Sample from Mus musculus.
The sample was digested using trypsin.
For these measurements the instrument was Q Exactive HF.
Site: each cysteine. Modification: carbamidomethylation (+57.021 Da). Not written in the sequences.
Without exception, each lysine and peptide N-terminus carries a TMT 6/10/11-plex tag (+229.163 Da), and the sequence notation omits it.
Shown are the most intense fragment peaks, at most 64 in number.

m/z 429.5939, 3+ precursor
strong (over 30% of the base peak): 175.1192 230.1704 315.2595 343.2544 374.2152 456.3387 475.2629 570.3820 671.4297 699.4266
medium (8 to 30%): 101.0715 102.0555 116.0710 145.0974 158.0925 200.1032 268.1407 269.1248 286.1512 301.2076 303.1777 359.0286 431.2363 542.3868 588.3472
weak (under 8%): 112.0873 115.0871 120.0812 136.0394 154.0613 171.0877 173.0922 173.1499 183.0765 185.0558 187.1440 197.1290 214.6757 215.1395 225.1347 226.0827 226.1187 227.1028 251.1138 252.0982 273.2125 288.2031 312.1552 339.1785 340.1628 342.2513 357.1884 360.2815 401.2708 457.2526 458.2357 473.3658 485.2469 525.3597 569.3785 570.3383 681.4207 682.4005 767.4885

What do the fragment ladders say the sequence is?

The 3+ precursor at m/z 429.5939 corresponds to a neutral mass of 1285.760 Da.

y series, C-terminal end first, starting from the mass of water plus a proton (19.018):
y1 175.1192: +156.1014 = R
y2 303.1777: +128.0585 = Q
y3 374.2152: +71.0375 = A
y4 475.2629: +101.0477 = T
y5 588.3472: +113.0843 = L/I
Last y -> MH+ (whole peptide): 698.42 = residues not identified by this step

b fragments, read from the N-terminus, starting with one proton (1.007):
b1 343.2544: +342.2471 = L/I with the terminal +229.16
b2 456.3387: +113.0843 = L/I
b3 570.3820: +114.0433 = N
b4 699.4266: +129.0446 = E

Peptide match LINELTAQR; calc. mass 1285.756 Da. Caveat: nothing in these steps tells L from I.

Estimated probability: 0.99
Peak labels: {"175.1192": "y1", "303.1777": "y2", "374.2152": "y3", "475.2629": "y4", "588.3472": "y5", "343.2544": "b1", "456.3387": "b2", "570.3820": "b3", "699.4266": "b4", "158.0925": "y1-NH3", "286.1512": "y2-NH3", "357.1884": "y3-NH3", "457.2526": "y4-H2O", "458.2357": "y4-NH3", "570.3383": "y5-H2O", "681.4207": "b4-H2O", "682.4005": "b4-NH3", "315.2595": "a1", "542.3868": "a3", "671.4297": "a4", "145.0974": "int. TA-CO", "173.0922": "int. TA", "187.1440": "int. LT-CO", "197.1290": "int. LT-H2O", "200.1032": "int. AQ", "215.1395": "int. LT", "101.0715": "imm. Q", "102.0555": "imm. E", "112.0873": "imm. R-NH3", "230.1704": "tag ion"}